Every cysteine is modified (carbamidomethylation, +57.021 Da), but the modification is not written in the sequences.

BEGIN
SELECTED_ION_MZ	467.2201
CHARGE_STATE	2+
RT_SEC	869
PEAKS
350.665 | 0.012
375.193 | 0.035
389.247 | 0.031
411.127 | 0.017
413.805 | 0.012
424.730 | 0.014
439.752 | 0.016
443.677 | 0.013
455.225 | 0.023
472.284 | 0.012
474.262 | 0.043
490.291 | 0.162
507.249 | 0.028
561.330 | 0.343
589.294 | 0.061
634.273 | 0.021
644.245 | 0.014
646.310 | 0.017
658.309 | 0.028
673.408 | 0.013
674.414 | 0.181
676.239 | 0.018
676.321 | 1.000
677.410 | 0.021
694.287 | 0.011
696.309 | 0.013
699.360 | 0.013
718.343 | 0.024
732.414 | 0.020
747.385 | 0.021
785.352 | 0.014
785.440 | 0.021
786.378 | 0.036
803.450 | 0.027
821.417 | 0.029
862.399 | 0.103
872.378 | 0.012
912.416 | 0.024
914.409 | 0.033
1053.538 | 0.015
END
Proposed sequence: AWSDVAER
Estimated probability: 99%
Other contenders: none close
Precursor mass error: -10.2 ppm; Share of listed intensity explained: 50%; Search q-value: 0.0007; Source protein: Carboxypeptidase M14B (PDIGIT_LOCUS14607, A0A9W4USS7); Organism: Periconia digitata; Precursor neutral mass: 932.426 Da; Order not shown by the fragments: A6-R8
Peak identities: 375.193 y3+; 474.262 y4+; 589.294 y5+; 658.309 y6-H2O+; 676.321 y6+; 862.399 y7+

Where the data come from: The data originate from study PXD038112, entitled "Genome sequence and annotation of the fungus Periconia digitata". Organism: Periconia digitata. Proteins were cut into peptides with trypsin. What were the spectra measured on? timsTOF Pro.